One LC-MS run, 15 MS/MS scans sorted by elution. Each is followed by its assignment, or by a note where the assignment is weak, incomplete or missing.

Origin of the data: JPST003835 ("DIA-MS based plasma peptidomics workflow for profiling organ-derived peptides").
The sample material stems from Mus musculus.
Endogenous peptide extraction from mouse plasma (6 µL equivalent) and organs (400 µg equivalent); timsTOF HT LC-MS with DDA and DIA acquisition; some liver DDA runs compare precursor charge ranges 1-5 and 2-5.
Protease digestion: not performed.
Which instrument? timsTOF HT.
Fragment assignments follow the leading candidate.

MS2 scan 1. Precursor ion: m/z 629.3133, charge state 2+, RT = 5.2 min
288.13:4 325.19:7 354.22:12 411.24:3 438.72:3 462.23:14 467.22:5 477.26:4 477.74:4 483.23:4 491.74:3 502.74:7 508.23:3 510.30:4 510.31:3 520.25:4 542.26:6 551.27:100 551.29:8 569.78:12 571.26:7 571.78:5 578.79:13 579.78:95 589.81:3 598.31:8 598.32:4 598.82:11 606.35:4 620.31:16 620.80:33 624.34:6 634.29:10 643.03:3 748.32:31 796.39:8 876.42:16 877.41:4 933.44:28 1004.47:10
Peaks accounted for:
- 551.27: y11²⁺
- 579.78: y12²⁺
- 620.80: precursor-NH3²⁺
- 748.32: y7
- 933.44: y9
- 876.42: y8
- 620.31: precursor-H2O²⁺
- 462.23: y4
- 569.78: b12²⁺
- 354.22: internal PAGK
- 1004.47: y10
- 634.29: y6
- 796.39: b9
- 325.19: b4
- 571.26: y12-NH3²⁺
- 502.74: y10²⁺
- 624.34: b7
- 542.26: y11-H2O²⁺
- 467.22: y9²⁺
- 510.30: b6
- 438.72: y8²⁺
Best hit: VGPAGKNGDRGET (prob. 0.99)

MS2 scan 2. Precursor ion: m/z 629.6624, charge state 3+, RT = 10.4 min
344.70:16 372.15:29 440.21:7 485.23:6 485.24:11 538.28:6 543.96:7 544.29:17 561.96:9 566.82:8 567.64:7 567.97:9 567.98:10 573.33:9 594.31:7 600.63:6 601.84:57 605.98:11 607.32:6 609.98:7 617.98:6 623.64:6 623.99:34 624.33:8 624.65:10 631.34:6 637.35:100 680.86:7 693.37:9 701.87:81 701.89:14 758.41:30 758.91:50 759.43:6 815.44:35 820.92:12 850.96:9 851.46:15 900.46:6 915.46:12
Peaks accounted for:
- 637.35: y12²⁺
- 701.87: y13²⁺
- 601.84: y11²⁺
- 758.91: y14²⁺ M+1
- 815.44: y15²⁺
- 623.99: precursor-NH3³⁺
- 758.41: y14²⁺
- 372.15: b4
- 344.70: y6²⁺
- 851.46: y16²⁺ M+1
- 605.98: y17³⁺
- 850.96: y16²⁺
- 573.33: y10²⁺
- 693.37: y13-NH3²⁺
- 567.64: y16³⁺
- 543.96: y15³⁺
- 485.23: b5
Best hit: ADANLEAGSLKETRANRA (prob. 0.90)

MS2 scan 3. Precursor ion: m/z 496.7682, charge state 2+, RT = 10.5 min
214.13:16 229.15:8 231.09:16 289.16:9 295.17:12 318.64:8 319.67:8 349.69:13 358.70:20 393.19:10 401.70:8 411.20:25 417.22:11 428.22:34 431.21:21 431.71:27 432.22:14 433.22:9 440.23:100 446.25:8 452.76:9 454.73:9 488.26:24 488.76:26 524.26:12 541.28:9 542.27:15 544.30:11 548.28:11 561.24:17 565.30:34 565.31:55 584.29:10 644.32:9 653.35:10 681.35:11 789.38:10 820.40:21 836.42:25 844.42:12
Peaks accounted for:
- 565.31: y4
- 428.22: b4
- 488.76: precursor-NH3²⁺ M+1
- 836.42: y7
- 411.20: b4-NH3
- 488.26: precursor-NH3²⁺
- 431.21: b7²⁺
- 214.13: b2
- 542.27: b5
- 349.69: b6²⁺
- 524.26: b5-H2O
- 295.17: y2
- 844.42: b7-NH3
- 681.35: b6-NH3
- 548.28: y4-NH3
Best hit: RGVDNRYL (prob. 0.98)

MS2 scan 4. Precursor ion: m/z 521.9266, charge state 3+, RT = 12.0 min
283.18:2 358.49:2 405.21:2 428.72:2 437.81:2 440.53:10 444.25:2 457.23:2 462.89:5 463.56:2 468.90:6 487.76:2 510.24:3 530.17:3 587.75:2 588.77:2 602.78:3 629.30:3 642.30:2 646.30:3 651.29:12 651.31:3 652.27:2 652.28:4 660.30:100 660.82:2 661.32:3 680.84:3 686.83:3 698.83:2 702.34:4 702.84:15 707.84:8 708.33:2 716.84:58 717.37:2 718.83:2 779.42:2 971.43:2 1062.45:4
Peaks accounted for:
- 660.30: b12²⁺
- 716.84: b13²⁺
- 651.29: b12-H2O²⁺
- 707.84: b13-H2O²⁺
- 602.78: b11²⁺
- 708.33: b13-NH3²⁺
- 405.21: b3
Best hit: KEFGSKTHSDSDIL (prob. 0.90)

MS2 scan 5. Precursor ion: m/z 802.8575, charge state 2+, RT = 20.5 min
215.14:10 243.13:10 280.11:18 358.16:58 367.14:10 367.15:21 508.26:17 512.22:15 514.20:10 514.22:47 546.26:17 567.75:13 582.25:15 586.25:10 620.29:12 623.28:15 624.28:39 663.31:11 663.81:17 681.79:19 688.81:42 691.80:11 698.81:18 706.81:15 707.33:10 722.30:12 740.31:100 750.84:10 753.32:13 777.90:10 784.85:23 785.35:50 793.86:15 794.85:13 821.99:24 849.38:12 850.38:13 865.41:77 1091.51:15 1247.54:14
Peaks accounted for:
- 740.31: y7
- 865.41: b8
- 358.16: b3
- 514.22: y5
- 624.28: y12²⁺
- 367.15: y4
- 681.79: y13²⁺
- 280.11: y3
- 663.81: b12²⁺ M+1
- 546.26: b10²⁺
- 508.26: internal PSSHV
- 1091.51: b10
- 793.86: precursor-H2O²⁺
- 706.81: b13²⁺
- 1247.54: y12
- 722.30: y7-H2O
- 663.31: b12²⁺
- 243.13: b2
- 215.14: a2
Best hit: IEDPSSHVPEFSSSS (prob. 0.99)

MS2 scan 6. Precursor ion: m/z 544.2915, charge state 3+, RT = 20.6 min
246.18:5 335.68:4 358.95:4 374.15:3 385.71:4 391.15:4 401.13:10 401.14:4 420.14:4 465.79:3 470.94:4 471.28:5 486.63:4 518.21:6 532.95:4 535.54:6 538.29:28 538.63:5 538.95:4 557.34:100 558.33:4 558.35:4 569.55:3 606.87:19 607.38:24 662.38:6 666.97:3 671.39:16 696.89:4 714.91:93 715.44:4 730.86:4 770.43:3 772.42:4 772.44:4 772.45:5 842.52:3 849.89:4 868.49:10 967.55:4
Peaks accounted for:
- 557.34: y10²⁺
- 714.91: y13²⁺
- 538.29: precursor-H2O³⁺
- 606.87: y11²⁺
- 671.39: y12²⁺
- 401.13: b4-H2O
- 518.21: b5
- 662.38: y12-H2O²⁺
- 246.18: y2
- 772.42: y14²⁺
Best hit: SDSEVPSRVTEVVVK (prob. 0.90)

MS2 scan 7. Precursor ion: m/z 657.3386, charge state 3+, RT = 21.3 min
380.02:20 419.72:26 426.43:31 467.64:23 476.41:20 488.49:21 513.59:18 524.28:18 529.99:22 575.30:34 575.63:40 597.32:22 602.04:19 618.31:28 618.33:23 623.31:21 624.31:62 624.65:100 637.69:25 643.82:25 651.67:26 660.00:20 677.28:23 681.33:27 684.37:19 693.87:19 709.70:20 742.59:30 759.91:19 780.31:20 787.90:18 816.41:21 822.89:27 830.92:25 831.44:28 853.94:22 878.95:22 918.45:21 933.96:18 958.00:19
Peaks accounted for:
- 651.67: precursor-NH3³⁺
- 643.82: y11²⁺
- 853.94: b15-NH3²⁺
- 878.95: y15²⁺
- 918.45: b16-NH3²⁺
- 684.37: b6
Best hit: GRLEEVGNQARDRLEEV (prob. 0.60)

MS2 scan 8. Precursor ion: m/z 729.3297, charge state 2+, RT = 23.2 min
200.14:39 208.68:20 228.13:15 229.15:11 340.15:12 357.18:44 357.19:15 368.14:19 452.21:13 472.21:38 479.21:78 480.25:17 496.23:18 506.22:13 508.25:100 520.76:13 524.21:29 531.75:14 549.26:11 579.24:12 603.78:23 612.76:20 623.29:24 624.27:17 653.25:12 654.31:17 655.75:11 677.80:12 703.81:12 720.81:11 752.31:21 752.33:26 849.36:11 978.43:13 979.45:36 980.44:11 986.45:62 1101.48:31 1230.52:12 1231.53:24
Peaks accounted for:
- 508.25: internal PSSHV
- 479.21: y4
- 986.45: y9
- 357.18: b3
- 200.14: a2
- 472.21: b4
- 979.45: b9
- 1101.48: y10
- 340.15: b3-NH3
- 1230.52: y11
- 720.81: precursor-NH3²⁺
Best hit: NIEDPSSHVPEFS (prob. 0.90)

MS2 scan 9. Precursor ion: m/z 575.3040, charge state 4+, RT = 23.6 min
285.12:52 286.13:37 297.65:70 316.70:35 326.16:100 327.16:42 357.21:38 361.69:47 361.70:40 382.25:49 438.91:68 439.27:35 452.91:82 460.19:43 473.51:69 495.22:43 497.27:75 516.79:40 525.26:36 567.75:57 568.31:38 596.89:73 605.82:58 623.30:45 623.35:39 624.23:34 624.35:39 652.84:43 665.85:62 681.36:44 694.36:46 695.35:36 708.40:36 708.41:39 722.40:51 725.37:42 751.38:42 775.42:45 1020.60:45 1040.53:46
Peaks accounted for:
- 326.16: b5²⁺
- 297.65: b4²⁺
- 1040.53: b19²⁺
- 751.38: b14-H2O²⁺
- 516.79: b9²⁺
- 708.40: y6
Best hit: RNWHGVPGKVDAAMAGRIYVT (prob. 0.90)

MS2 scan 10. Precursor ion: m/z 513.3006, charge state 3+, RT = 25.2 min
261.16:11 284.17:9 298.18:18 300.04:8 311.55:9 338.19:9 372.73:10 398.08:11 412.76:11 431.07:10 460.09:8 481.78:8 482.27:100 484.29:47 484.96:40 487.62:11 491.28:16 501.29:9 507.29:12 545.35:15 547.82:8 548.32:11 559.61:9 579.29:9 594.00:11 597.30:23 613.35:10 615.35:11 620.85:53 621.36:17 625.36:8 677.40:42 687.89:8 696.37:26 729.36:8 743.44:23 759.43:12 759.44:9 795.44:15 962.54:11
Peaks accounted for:
- 482.27: y4
- 620.85: y11²⁺
- 484.29: y13³⁺
- 677.40: y12²⁺
- 696.37: y6
- 743.44: b7
- 597.30: y5
- 298.18: b3
- 795.44: y7
- 507.29: precursor-H2O³⁺
- 962.54: y9-H2O
- 261.16: internal IF
- 615.35: b6
- 412.76: b8-H2O²⁺
- 579.29: y5-H2O
- 284.17: y2
- 481.78: y9-H2O²⁺
Best hit: SPIFLGKVVDPTHK (prob. 0.90)

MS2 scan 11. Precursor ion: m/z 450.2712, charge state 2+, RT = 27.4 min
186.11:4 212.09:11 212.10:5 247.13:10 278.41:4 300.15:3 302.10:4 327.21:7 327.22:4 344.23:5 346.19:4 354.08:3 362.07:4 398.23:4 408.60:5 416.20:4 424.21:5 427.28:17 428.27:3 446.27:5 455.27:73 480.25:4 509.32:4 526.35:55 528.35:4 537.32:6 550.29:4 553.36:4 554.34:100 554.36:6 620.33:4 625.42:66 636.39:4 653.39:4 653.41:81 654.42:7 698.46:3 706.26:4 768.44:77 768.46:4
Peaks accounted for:
- 554.34: b5
- 653.41: b6
- 768.44: b7
- 455.27: b4
- 625.42: a6
- 526.35: a5
- 427.28: a4
- 247.13: y2
- 327.21: b6²⁺
- 537.32: b5-NH3
- 346.19: y3
- 327.22: b3
- 636.39: b6-NH3
Best hit: RGIQVVDL (prob. 0.99)

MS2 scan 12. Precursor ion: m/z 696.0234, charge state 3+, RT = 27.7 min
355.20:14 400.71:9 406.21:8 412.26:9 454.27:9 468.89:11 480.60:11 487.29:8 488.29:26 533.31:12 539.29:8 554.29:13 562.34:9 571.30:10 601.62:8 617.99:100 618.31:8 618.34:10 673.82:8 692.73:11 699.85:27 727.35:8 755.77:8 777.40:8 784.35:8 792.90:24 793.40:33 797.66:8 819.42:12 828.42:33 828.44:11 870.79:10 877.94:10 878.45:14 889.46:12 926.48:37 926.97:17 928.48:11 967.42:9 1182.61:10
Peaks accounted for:
- 617.99: y19³⁺
- 926.48: y19²⁺
- 793.40: y16²⁺ M+1
- 828.42: y17²⁺
- 699.85: y14²⁺
- 792.90: y16²⁺
- 355.20: internal SPVA
- 878.45: y18²⁺ M+1
- 819.42: y17-H2O²⁺
- 877.94: y18²⁺
- 1182.61: y12
- 412.26: internal SPKV
- 487.29: y5
Best hit: FSPVASVESASGETLHSPKVG (prob. 0.90)

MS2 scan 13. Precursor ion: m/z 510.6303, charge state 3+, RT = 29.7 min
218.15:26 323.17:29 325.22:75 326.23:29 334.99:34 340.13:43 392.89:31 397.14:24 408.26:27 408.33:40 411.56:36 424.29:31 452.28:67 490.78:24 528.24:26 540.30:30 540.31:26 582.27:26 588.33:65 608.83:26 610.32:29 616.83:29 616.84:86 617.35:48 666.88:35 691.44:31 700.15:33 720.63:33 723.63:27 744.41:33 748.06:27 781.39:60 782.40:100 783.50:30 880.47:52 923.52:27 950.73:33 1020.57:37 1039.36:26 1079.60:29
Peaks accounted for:
- 616.84: y12²⁺
- 452.28: b5
- 588.33: y11²⁺
- 781.39: y7
- 880.47: y8
- 340.13: y3-H2O
- 411.56: y12³⁺
- 424.29: a5
- 528.24: y5
Best hit: VVVGPVVVPRGLSDH (prob. 0.90)

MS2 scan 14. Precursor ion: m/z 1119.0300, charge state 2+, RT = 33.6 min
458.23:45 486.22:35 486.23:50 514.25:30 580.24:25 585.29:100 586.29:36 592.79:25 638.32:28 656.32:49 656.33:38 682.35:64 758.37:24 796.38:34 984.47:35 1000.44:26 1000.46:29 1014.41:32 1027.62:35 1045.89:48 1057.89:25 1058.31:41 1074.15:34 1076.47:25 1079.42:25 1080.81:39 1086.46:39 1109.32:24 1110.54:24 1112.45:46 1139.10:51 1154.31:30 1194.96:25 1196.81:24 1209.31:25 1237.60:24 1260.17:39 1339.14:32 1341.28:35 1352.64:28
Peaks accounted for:
- 585.29: b6
- 682.35: y7
- 656.32: b7
- 458.23: a5
- 486.22: b5
- 796.38: b9-H2O
- 1000.46: b11
- 638.32: b7-H2O
- 1352.64: y13
- 1237.60: y12
Best hit: AAEDVVATGADPSELEGGGLLHE (prob. 0.90)

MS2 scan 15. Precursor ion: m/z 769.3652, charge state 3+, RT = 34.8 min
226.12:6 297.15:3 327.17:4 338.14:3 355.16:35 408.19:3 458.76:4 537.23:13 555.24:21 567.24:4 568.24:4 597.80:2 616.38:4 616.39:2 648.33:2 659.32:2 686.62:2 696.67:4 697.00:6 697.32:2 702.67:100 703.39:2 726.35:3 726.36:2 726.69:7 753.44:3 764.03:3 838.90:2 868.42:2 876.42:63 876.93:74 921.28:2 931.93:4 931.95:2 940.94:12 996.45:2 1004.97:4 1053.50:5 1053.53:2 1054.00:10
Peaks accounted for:
- 702.67: y18³⁺
- 876.93: y15²⁺ M+1
- 876.42: y15²⁺
- 355.16: internal PQE
- 555.24: b5
- 537.23: b5-H2O
- 940.94: y16²⁺
- 1054.00: y18²⁺ M+1
- 726.69: y19³⁺ M+1
- 1053.50: y18²⁺
- 1004.97: y17²⁺
- 458.76: y8²⁺
- 931.93: y16-H2O²⁺
- 616.38: y6
- 567.24: internal PQEPD
- 408.19: b4-H2O
- 753.44: y7
- 297.15: internal APQ
- 726.35: y19³⁺
- 996.45: y17-NH3²⁺
- 597.80: y10²⁺
- 648.33: y11²⁺
Best hit: EAPQEPDPFTYDYHTLRIGG (prob. 0.90)